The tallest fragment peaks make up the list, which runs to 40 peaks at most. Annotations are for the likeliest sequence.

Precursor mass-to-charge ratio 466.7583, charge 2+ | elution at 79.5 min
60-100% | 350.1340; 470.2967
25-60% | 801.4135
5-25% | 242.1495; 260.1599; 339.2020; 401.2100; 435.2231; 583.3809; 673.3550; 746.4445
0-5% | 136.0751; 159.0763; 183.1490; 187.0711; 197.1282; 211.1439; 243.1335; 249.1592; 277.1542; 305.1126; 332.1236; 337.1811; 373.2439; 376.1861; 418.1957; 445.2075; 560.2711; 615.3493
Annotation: 260.1599 is y2 +QI, 373.2439 is y3 +L, 470.2967 is y4 +P, 583.3809 is y5 +I, 746.4445 is y6 +Y, 187.0711 is b2 +DA, 350.1340 is b3 +Y, 560.2711 is b5 +IP, 673.3550 is b6 +L, 801.4135 is b7 +Q, 242.1495 is y2-H2O, 243.1335 is y2-NH3, 332.1236 is b3-H2O, 445.2075 is b4-H2O, 159.0763 is a2, 183.1490 is int IP-CO, 211.1439 is int IP, 249.1592 is int YI-CO, 277.1542 is int YI, 339.2020 is int PLQ, 136.0751 is Y immonium
Possible identities:
1. DAYIPLQI (99%)
PTMs: none
Calculated mass: 931.5015 Da
Explained intensity: 85%
Backbone bonds with an ion: 6 of 7
Protein match: PIH1 domain-containing protein 1 (PIH1D1, Q9NWS0)
Taxon: Homo sapiens
Measured neutral mass: 931.502 Da

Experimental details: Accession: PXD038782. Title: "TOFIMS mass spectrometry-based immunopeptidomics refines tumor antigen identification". Sample: Homo sapiens. The study implements ion mobility timsTOF mass spectrometry for immunopeptidomics of HLA-presented peptides and compares it with orbitrap-based immunopeptidomics on benign and malignant primary samples of solid tissue and hematological origin. Benign tissue immunopeptidomes were used to build reference databases and to identify tumor antigens. Conditions of this sample: extract: HLA ligand immunoaffinity purification; method: Orbitrap Fusion Lumos DDA. No protease step here; the peptides were measured undigested. For these spectra the fragmentation method was CID.